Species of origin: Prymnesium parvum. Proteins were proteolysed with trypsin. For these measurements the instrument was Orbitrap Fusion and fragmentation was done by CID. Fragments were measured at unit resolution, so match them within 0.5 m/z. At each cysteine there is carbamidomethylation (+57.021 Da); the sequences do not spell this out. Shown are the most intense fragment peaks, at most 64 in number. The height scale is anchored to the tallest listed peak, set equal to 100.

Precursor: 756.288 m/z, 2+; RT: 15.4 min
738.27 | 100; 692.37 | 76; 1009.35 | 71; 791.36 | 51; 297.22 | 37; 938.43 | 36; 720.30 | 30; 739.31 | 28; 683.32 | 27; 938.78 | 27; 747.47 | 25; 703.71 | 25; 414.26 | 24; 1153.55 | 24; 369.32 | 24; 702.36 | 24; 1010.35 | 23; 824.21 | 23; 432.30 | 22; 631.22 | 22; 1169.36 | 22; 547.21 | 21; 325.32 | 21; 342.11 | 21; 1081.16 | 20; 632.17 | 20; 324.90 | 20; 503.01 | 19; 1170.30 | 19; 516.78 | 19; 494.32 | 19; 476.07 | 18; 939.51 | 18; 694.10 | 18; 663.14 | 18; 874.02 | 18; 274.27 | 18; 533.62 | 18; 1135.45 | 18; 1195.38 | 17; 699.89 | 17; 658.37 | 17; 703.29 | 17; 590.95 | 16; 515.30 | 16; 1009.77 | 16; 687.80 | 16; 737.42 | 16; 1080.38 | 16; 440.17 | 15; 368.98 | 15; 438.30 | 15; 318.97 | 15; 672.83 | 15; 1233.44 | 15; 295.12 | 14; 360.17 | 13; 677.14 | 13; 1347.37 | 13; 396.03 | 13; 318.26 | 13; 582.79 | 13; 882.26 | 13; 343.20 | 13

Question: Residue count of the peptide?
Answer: The peptide is 14 residues long.

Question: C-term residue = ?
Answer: It is lysine (K).

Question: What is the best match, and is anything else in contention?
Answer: EGGVCAM(+15.99)DEDNGNK (very strong, 99%)

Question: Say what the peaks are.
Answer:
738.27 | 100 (unassigned); 692.37 | 76 (unassigned); 1009.35 | 71 (y9); 791.36 | 51 (y7); 297.22 | 37 (unassigned); 938.43 | 36 (y8); 720.30 | 30 (unassigned); 739.31 | 28 (unassigned); 683.32 | 27 (unassigned); 938.78 | 27 (unassigned); 747.47 | 25 (p-H2O 2+); 703.71 | 25 (unassigned); 414.26 | 24 (y4-H2O); 1153.55 | 24 (unassigned); 369.32 | 24 (unassigned); 702.36 | 24 (unassigned); 1010.35 | 23 (unassigned); 824.21 | 23 (unassigned); 432.30 | 22 (y4); 631.22 | 22 (unassigned); 1169.36 | 22 (y10); 547.21 | 21 (y5); 325.32 | 21 (b4-H2O); 342.11 | 21 (unassigned); 1081.16 | 20 (unassigned); 632.17 | 20 (unassigned); 324.90 | 20 (unassigned); 503.01 | 19 (unassigned); 1170.30 | 19 (y10 isotope); 516.78 | 19 (unassigned); 494.32 | 19 (unassigned); 476.07 | 18 (unassigned); 939.51 | 18 (unassigned); 694.10 | 18 (unassigned); 663.14 | 18 (unassigned); 874.02 | 18 (unassigned); 274.27 | 18 (unassigned); 533.62 | 18 (unassigned); 1135.45 | 18 (unassigned); 1195.38 | 17 (unassigned); 699.89 | 17 (unassigned); 658.37 | 17 (y6-H2O); 703.29 | 17 (unassigned); 590.95 | 16 (unassigned); 515.30 | 16 (unassigned); 1009.77 | 16 (unassigned); 687.80 | 16 (unassigned); 737.42 | 16 (unassigned); 1080.38 | 16 (b10); 440.17 | 15 (unassigned); 368.98 | 15 (unassigned); 438.30 | 15 (unassigned); 318.97 | 15 (unassigned); 672.83 | 15 (unassigned); 1233.44 | 15 (b12-H2O); 295.12 | 14 (unassigned); 360.17 | 13 (unassigned); 677.14 | 13 (unassigned); 1347.37 | 13 (unassigned); 396.03 | 13 (unassigned); 318.26 | 13 (y3); 582.79 | 13 (unassigned); 882.26 | 13 (unassigned); 343.20 | 13 (unassigned)